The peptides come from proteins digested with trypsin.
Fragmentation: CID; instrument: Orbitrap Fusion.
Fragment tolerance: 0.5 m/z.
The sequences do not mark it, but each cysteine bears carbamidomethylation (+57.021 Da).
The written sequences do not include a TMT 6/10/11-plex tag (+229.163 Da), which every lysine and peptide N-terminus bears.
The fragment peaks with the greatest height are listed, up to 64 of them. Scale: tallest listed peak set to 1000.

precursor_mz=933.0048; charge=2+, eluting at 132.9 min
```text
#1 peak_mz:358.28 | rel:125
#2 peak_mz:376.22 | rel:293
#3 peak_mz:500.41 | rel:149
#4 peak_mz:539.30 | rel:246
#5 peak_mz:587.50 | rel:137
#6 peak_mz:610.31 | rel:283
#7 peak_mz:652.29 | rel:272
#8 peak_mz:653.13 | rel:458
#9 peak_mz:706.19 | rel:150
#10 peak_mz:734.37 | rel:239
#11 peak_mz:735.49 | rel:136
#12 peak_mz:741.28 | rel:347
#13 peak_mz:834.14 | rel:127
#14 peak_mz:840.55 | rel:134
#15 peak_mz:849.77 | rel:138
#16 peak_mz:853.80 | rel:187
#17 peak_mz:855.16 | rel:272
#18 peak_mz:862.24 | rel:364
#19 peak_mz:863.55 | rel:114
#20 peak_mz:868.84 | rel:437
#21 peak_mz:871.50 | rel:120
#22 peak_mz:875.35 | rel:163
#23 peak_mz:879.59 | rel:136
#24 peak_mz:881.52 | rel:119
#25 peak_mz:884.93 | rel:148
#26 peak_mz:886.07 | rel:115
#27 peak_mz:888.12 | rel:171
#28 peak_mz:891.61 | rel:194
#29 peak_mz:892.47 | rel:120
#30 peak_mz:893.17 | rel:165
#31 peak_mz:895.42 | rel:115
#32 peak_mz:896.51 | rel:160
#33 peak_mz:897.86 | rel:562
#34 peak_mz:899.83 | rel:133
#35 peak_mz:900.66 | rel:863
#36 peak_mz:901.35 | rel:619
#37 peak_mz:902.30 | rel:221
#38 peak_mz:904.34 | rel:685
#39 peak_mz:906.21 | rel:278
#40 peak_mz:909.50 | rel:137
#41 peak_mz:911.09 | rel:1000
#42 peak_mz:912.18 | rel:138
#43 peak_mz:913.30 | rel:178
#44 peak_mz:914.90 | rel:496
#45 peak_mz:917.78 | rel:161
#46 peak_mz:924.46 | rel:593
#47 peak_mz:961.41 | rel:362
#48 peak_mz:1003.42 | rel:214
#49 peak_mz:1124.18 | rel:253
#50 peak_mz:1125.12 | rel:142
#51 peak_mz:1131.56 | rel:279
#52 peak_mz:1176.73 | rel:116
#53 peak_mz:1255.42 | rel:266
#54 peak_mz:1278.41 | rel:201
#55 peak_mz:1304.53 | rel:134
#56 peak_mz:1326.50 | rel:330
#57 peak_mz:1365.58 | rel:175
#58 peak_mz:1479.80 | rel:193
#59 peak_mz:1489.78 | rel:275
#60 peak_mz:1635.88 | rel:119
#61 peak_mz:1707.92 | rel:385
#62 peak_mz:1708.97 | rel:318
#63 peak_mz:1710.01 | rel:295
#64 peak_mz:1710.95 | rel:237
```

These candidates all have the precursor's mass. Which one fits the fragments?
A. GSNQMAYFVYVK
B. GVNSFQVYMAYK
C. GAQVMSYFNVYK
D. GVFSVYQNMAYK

B fits best.

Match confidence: firm
Annotated peaks: a2 or y1-H2O 358.28, y1 376.22, b3 500.41, y2 539.30, y3 610.31, a5 706.19, b5 734.37, b5 M+1 735.49, y4 741.28, b6 862.24, y5 904.34, b7 961.41, y6 1003.42, y7 1131.56, b9 1255.42, y8 1278.41, b10 1326.50, y9 1365.58, y10 1479.80, b11 1489.78